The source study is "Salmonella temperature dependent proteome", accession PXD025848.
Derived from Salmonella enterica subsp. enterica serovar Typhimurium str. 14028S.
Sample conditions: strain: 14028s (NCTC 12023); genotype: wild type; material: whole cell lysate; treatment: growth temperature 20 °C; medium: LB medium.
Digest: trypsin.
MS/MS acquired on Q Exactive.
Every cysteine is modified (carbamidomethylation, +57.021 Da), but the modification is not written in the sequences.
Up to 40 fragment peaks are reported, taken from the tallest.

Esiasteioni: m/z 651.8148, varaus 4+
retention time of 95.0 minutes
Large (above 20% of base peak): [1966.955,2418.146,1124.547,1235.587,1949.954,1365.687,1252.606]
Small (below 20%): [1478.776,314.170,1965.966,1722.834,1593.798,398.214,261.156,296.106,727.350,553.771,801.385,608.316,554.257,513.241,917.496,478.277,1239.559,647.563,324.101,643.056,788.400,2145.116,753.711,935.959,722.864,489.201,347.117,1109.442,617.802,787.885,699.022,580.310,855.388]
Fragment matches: 261.156 (y(2)), 398.214 (y(3)), 513.241 (y(4)), 1124.547 (y(10)), 1252.606 (y(11)), 1365.687 (y(12)), 1478.776 (y(13)), 1593.798 (y(14)), 1722.834 (y(15)), 1966.955 (y(17)), 699.022 (y(18)+++), 2418.146 (y(20)), 347.117 (b(2)), 1239.559 (b(9)), 553.771 (y(10)-H2O++), 554.257 (y(10)-NH3++), 1235.587 (y(11)-NH3), 617.802 (y(11)-H2O++), 788.400 (y(14)-H2O++), 1949.954 (y(17)-NH3), 1109.442 (b(8)-NH3), 647.563 (prec-NH3++++), 296.106 (int. CY-CO), 324.101 (int. CY), 489.201 (int. PFED)
Likeliest peptide: WCYKPFEDLIQPARATDDHNK - 0.99
Modified residues: only the fixed ones | Measured neutral mass: 2603.230 Da | Order not fixed by the main ion series: P5-F6, P12-D17, N20-K21